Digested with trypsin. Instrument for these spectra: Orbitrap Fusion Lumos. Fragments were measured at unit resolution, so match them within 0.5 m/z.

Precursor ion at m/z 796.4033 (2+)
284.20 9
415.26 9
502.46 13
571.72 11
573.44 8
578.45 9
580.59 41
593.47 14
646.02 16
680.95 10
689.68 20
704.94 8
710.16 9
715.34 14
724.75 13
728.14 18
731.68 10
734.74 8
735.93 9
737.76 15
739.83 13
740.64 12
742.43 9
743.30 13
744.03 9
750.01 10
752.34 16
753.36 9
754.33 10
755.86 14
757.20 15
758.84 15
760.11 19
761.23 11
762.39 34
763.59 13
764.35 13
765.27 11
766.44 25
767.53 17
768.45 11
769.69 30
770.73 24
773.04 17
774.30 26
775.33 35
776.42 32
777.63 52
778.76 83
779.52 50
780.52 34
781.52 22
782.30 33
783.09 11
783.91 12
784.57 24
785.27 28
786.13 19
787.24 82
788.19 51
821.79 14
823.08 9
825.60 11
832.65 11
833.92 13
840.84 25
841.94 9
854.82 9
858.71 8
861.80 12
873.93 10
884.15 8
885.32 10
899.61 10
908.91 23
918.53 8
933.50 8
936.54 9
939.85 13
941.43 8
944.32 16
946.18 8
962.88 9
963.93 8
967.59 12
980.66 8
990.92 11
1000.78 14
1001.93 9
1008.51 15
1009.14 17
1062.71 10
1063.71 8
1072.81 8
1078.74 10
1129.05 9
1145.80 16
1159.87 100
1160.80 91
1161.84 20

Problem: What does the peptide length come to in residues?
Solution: 14 residues in total.

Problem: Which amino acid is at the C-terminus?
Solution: R = arginine.

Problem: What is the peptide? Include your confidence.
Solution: LTSMPTETTQEVVR
Assignment confidence: almost certain, 99%

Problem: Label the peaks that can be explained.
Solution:
- y7, 832.65
- y9, 1062.71
- y10, 1159.87
- y10^2+, 580.59
- y11^2+, 646.02
- b3-H2O, 284.20
- b4-H2O, 415.26
- b7-H2O, 742.43
- precursor-H2O^2+, 787.24
- y9 13C, 1063.71
- y10 13C, 1160.80